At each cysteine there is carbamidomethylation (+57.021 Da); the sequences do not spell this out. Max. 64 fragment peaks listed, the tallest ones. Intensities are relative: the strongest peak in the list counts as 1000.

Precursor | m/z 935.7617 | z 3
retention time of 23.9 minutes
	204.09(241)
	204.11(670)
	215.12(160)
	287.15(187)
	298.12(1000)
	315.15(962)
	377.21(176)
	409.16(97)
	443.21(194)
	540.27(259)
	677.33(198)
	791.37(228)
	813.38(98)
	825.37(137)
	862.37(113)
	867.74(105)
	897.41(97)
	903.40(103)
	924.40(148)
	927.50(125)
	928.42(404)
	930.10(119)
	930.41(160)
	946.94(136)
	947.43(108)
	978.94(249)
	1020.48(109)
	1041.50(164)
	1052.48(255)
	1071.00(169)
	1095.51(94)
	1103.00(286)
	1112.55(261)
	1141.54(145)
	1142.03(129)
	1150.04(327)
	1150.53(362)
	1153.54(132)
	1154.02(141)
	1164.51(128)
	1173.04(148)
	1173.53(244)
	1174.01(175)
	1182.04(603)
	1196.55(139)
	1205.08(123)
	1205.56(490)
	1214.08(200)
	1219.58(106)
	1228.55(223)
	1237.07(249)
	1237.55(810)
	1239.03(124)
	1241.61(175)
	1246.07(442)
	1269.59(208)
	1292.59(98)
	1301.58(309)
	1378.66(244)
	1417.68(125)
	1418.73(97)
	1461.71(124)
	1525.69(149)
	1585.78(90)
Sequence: WQQGTTFTCAVM[Oxidation]HEALHNHYTEK
Posterior probability: 0.99
Modifications: oxidation on M12
Elemental formula: C122H177N35O38S2
Calculated monoisotopic mass: 2804.2435 Da
Precursor error: +7.0 ppm
Intensity explained: 65%
Bond coverage: 16 of 22
Order taken from the database: W1-Q2, T8-V11, T21-K23
What each peak is:
a2: 287.15
b2-17: 298.12
b2: 315.15
y3: 377.21
internal FTC: 409.16
b3: 443.21
y4: 540.27
y5: 677.33
y6: 791.37
y7: 928.42
p-17^3+: 930.10
b16-18^2+: 930.41
y16-64^2+: 946.94
y16^2+: 978.94
y17-64^2+: 1020.48
y8: 1041.50
y17^2+: 1052.48
y18-64^2+: 1071.00
y18^2+: 1103.00
y9: 1112.55
y20-64^2+: 1150.04
y19^2+: 1153.54
y20-18^2+: 1173.04
y20-17^2+: 1173.53
y20^2+: 1182.04
y21-64^2+: 1214.08
y21-18^2+: 1237.07
y21-17^2+: 1237.55
y10: 1241.61
y21^2+: 1246.07
y22-17^2+: 1301.58
y11: 1378.66
y12: 1525.69

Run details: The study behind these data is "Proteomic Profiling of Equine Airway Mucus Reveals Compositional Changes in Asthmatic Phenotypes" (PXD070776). The sample originates from Equus caballus. Recorded for this sample: material: airway mucus from bronchoalveolar lavage fluid; extract: Alcian Blue precipitated mucus pellet, FASP tryptic digest. Proteins were proteolysed with trypsin. Mass spectrometer Q Exactive HF, fragmentation HCD.